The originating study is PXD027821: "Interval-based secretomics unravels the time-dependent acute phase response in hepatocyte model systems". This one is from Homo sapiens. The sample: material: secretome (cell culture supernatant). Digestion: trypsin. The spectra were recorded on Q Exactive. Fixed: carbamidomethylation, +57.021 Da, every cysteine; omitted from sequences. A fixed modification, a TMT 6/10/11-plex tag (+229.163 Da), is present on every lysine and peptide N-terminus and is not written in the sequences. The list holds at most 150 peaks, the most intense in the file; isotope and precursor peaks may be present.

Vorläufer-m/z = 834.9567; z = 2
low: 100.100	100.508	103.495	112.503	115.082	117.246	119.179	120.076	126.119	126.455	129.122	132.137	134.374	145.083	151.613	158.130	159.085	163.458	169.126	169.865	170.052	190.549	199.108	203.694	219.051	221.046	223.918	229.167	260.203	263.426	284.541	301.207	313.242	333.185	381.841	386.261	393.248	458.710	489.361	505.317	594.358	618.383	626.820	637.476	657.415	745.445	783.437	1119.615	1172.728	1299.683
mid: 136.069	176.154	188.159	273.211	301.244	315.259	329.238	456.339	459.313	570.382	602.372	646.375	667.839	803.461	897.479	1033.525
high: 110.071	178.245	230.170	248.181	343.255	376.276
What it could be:
1. ILNSCTDLM(ox)K: 98%
Chemical formula: C65[13C]8H127N15[15N]2O22S2; Error: -0.2 ppm; Intensity explained: 40%; Bond coverage: 6 of 9; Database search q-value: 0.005; Source protein: Huntingtin-interacting protein 1-related protein (HIP1R, O75146); Taxon: Homo sapiens; Neutral mass: 1667.899 Da; Residues the ladder does not order: C5-D7, L8-M9
Labelled peaks: 126.119 -> reporter ion, 230.170 -> cleaved tag, 315.259 -> a1, 343.255 -> b1, 376.276 -> y1, 456.339 -> b2, 459.313 -> y2-CH4SO, 570.382 -> b3, 618.383 -> y3-H2O, 657.415 -> b4, 1033.525 -> b7